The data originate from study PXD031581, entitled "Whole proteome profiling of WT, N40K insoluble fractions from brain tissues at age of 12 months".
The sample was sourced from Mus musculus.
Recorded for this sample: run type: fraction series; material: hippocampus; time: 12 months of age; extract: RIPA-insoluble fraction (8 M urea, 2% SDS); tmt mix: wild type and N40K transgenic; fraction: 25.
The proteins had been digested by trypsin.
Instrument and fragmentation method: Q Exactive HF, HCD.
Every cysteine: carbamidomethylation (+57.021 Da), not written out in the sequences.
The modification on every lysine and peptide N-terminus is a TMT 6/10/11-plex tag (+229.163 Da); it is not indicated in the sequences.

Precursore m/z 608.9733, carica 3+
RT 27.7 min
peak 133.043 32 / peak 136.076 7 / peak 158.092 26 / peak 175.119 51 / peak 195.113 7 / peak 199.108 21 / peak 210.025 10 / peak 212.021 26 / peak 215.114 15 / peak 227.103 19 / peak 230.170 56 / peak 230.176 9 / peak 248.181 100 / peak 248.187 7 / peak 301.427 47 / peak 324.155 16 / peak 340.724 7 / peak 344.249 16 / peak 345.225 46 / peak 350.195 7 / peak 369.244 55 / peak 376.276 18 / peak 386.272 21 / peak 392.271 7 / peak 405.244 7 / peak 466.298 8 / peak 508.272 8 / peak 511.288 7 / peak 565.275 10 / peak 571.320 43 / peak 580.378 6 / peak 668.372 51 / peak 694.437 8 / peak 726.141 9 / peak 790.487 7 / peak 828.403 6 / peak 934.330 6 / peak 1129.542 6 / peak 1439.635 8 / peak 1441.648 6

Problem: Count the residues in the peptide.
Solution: The peptide is 13 residues long.

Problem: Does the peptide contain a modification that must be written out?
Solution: None.

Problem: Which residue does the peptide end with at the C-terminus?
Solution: It is arginine (R).

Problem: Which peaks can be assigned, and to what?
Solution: 175.119 y1 +R, 345.225 y3 +LG, 571.320 y5 +PE, 668.372 y6 +P, 828.403 y7 +C, 1439.635 y12, 386.272 b1 +R, 580.378 b3 +PP, 158.092 y1-NH3, 215.114 y2-NH3, 466.298 b2-NH3, 324.155 internal PPE, 133.043 immonium C(cam), 230.170 intact tag

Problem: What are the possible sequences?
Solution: RPPQECCPPELGR
Assignment confidence: 0.99

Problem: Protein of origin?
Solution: EMILIN-1 (Emilin1, Q99K41), residues 349 to 361.